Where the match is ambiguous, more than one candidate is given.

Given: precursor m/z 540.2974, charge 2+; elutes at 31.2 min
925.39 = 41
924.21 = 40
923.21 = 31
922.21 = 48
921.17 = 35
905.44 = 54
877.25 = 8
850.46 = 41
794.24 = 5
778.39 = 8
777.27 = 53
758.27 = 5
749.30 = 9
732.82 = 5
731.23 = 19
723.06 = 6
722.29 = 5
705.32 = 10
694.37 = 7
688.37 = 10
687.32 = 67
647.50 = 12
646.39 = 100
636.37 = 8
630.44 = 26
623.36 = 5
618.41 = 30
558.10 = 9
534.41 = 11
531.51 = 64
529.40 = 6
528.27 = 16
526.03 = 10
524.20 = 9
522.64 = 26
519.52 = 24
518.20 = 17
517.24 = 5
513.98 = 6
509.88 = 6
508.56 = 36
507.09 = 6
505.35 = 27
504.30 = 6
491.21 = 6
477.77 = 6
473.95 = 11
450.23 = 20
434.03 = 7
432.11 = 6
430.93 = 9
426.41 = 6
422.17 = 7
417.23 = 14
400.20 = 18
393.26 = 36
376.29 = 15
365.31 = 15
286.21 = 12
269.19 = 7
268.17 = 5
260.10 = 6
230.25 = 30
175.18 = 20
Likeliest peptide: [+229.1629]-YGPVMQR
Probability correct: 0.98
Formula: C45[13C]4H79N12[15N]O12S
Calculated monoisotopic mass: 1078.5796 Da
From protein: Nck-associated protein 1 (NCKAP1, Q9Y2A7)
Position in protein: 422-428
Taxon: Homo sapiens
Measured neutral mass: 1078.580 Da
Matched peaks:
mz,ion
175.18,y1
630.44,y5
687.32,y6
393.26,b1
450.23,b2
646.39,b4
777.27,b5
905.44,b6
286.21,y2-NH3
417.23,y3-NH3
365.31,a1
422.17,a2
618.41,a4
531.51,p-H2O^2
647.50,b4 13C
688.37,y6 13C
778.39,b5 13C

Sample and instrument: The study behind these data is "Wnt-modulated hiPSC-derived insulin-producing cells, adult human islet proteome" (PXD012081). The sample comes from Homo sapiens. Sample conditions: run type: fraction series; material: hiPSC-derived pancreatic endocrine cells and adult pancreatic islets (mixed in TMT pool); extract: basic pH reversed-phase peptide fraction. The sample was digested using trypsin. Data were collected with CID fragmentation on Orbitrap Fusion. Fragments were measured at unit resolution, so match them within 0.5 m/z.